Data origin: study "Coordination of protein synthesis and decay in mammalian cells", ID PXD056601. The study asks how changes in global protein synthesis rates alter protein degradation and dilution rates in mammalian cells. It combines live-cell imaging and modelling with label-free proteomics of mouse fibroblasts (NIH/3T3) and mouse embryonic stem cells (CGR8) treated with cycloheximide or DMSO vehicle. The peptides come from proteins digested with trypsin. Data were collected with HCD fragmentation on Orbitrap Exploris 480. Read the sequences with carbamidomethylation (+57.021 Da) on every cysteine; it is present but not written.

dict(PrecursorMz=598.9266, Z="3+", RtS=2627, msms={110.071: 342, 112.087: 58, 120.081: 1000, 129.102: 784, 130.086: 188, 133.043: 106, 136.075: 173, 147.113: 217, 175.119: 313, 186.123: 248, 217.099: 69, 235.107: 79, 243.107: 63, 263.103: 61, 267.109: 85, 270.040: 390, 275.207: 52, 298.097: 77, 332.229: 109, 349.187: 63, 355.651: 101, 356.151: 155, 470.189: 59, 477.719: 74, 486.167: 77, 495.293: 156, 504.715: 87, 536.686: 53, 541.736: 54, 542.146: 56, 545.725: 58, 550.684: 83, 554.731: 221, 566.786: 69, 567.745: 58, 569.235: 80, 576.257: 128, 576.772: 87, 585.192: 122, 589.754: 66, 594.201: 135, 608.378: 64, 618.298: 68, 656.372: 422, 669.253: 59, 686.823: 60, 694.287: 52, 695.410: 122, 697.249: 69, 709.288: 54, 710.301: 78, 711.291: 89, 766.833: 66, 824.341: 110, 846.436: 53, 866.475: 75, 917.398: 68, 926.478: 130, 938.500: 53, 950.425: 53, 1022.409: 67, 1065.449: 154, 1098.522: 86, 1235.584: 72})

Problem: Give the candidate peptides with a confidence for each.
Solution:
* FDCHHCNESLYGKK (99%)

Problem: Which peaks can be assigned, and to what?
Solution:
Imm-F 120.081
y(1)-18 129.102
Imm-H 110.071
internal GK 186.123
y(1) 147.113
y(1)-17 130.086
Imm-Y 136.075
y(4) 495.293
b(9)^2+ 594.201
b(9)-18^2+ 585.192
y(6) 695.410
y(13)^2+ 824.341
y(3) 332.229
Imm-C(cam) 133.043
y(9) 1098.522
b(8)^2+ 550.684
a(2) 235.107
internal CH 298.097
b(7)^2+ 486.167
y(10) 1235.584
b(5) 697.249
y(10)^2+ 618.298
y(12)^2+ 766.833
y(5) 608.378
internal YGK 349.187
b(2) 263.103
y(11)^2+ 686.823
a(5) 669.253
y(8) 938.500
y(2) 275.207

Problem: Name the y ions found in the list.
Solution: y1, y2, y3, y4, y5, y6, y8, y9, y10, y11, y12 and y13.

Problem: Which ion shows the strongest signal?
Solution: Peak m/z 120.081 -> Imm-F: the immonium ion of phenylalanine.